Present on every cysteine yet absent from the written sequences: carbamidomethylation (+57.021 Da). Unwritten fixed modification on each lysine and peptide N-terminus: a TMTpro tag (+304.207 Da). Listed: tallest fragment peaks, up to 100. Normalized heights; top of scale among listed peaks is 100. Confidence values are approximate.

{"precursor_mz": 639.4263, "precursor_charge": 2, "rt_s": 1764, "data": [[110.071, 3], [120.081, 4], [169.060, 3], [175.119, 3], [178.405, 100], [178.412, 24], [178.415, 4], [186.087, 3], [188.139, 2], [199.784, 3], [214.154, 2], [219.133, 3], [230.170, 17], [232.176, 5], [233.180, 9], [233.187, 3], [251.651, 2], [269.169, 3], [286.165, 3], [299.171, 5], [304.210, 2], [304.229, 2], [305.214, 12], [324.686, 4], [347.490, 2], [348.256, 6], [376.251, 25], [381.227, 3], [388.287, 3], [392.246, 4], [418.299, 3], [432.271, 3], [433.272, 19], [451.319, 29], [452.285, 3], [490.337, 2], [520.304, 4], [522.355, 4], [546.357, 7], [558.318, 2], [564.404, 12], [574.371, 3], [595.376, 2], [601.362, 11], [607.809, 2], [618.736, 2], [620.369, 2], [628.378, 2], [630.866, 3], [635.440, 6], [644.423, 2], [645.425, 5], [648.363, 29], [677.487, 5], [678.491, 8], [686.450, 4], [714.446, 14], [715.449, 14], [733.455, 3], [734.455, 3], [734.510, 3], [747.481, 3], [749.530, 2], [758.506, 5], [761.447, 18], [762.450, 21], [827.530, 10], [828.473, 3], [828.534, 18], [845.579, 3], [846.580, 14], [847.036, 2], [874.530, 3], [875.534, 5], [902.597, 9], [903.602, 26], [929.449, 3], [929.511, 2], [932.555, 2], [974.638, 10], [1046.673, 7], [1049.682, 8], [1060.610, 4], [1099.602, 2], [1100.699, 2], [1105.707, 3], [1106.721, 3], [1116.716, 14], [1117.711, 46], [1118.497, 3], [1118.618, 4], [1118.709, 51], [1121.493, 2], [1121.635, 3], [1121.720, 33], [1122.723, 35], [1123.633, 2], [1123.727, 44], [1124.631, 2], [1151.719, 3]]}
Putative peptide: AGPALLK
Match confidence: 0.95
Mods: only the fixed ones
Elemental formula: C47[13C]14H106N10[15N]4O14
Share of listed intensity explained: 18%
Cleavages seen: 5 of 6
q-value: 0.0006
Source protein: F-box/WD repeat-containing protein 9 (FBXW9, Q5XUX1)
Protein positions: 295-301
Order not shown by the fragments: P3-A4
Peak annotations: 305.214 cleaved tag, 348.256 a1, 376.251 b1, 433.272 b2, 451.319 y1, 564.404 y2, 601.362 b4, 677.487 y3, 686.450 a5, 714.446 b5, 827.530 b6, 845.579 y5, 902.597 y6

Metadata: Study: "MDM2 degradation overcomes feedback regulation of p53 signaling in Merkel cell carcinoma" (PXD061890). Species sampled: Homo sapiens. Cleavage enzyme: trypsin. MS instrument: Orbitrap Fusion Lumos | fragmentation: HCD.